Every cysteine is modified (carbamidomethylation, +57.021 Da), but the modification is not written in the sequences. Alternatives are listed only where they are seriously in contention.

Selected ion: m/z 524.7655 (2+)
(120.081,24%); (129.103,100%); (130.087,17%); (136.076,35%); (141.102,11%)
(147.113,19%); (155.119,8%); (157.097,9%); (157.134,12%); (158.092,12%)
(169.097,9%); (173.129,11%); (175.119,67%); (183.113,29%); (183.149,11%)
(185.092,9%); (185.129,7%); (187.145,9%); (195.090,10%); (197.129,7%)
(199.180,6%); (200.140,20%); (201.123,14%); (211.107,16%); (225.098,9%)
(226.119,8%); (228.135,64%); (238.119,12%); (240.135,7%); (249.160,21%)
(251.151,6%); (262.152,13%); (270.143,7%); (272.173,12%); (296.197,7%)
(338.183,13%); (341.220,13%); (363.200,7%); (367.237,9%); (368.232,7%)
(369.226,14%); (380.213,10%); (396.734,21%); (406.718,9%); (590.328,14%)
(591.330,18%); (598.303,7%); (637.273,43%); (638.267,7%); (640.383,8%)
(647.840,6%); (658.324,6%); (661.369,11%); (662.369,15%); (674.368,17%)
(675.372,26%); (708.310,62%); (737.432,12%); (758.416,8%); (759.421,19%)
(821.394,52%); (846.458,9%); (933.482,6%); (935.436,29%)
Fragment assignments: y1 +R 175.119, y2 +S 262.152, y3 +T 363.200, y5 +NC 637.273, y6 +A 708.310, y7 +L 821.394, y8 +N 935.436, b2 +IN 228.135, b3 +L 341.220, y1-NH3 158.092, b2-NH3 211.107, a2 200.140
First choice: INLANCTSR
Estimated confidence: 99%
PTMs: only the fixed ones
Calculated monoisotopic mass: 1047.5131 Da
Backbone bonds with an ion: 7 of 8
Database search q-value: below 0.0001

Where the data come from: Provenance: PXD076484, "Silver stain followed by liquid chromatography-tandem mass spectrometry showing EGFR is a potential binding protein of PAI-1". The sample is from Homo sapiens. Experimental condition: strain: Panc-1; material: pancreatic ductal adenocarcinoma cells; treatment: pull-down with bait Flag-PAI-1; extract: anti-Flag immunoprecipitate. Proteolytic enzyme: trypsin. Acquisition details: instrument Q Exactive Plus, fragmentation HCD.